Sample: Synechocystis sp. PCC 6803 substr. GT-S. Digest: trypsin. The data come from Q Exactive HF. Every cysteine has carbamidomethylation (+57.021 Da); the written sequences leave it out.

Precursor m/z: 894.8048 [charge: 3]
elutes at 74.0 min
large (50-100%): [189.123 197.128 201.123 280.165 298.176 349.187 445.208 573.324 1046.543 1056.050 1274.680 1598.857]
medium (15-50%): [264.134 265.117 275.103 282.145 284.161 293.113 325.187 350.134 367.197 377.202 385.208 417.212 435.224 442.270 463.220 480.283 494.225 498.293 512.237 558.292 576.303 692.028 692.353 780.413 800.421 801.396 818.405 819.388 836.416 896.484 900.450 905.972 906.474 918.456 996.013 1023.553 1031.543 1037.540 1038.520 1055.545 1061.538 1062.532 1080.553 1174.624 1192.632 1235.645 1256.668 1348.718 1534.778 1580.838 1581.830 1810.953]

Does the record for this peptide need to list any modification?
Modifications to report: none.

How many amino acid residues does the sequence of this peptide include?
Its length is 25 residues.

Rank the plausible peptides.
EYGLIDQVISRPNLPDPTTPVTSLG, probability 0.99

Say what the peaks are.
b11	1274.68
b14	1598.86
internal TPV-18	280.17
y6	573.32
b19-18^2	1046.54
internal TPV	298.18
internal PV	197.13
y2	189.12
internal IS	201.12
b4-18	445.21
b19^2 13C	1056.05
b5-18	558.29
b8	918.46
b4	463.22
b19^2	1055.55
b8-18	900.45
b7	819.39
b3	350.13
a2	265.12
y4	377.20
b5	576.30
b9	1031.54
b16^2 13C	906.47
b14-17	1581.83
b14-18	1580.84
a4	435.22
internal PDPTT	512.24
b11-18	1256.67
b2-18	275.10
internal PVTS	385.21
b16^2	905.97
internal PVTSL	498.29
b18-18^2	996.01
internal PNL	325.19
b2	293.11